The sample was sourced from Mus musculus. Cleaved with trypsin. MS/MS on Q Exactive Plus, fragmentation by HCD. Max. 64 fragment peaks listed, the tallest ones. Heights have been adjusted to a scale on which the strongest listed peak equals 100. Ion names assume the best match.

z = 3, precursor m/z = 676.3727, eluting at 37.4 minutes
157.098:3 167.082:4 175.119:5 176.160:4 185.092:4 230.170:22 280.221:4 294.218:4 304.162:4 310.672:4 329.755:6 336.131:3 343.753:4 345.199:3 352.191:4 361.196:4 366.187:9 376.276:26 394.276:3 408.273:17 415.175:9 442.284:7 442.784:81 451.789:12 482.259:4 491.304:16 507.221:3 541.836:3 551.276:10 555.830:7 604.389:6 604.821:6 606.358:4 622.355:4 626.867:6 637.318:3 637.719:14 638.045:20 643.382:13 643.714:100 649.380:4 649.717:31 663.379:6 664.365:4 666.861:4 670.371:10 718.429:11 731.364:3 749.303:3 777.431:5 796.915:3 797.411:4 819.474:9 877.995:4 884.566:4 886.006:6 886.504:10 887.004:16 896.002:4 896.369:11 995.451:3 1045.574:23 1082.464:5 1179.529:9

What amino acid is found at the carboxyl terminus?
Lysine (K).

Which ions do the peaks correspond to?
376.276 [y1 +K[TMT6plex]]; 491.304 [y2 +D]; 604.389 [y3 +I]; 718.429 [y4 +N]; 819.474 [y5 +T]; 1045.574 [y7 +PE]; 294.218 [b1++ +[TMT6plex]-K[TMT6plex]]; 343.753 [b2++ +V]; 408.273 [b3++ +E]; 604.821 [b6++ +S[Phospho]PE]; 884.566 [b4-H3PO4]; 442.784 [b4-H3PO4++]; 555.830 [b6-H3PO4++]; 606.358 [b7-H3PO4++]; 663.379 [b8-H3PO4++]; 777.431 [b10-H3PO4++]; 643.714 [p-H3PO4+++]; 670.371 [p-H2O+++]; 230.170 [cleaved tag]

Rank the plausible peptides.
[TMT6plex]-K[TMT6plex]VES[Phospho]PETNIDK[TMT6plex] [very strong, 99%]

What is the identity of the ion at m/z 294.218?
The peak at m/z 294.218 is b1++: the first residue (K), charge 2+.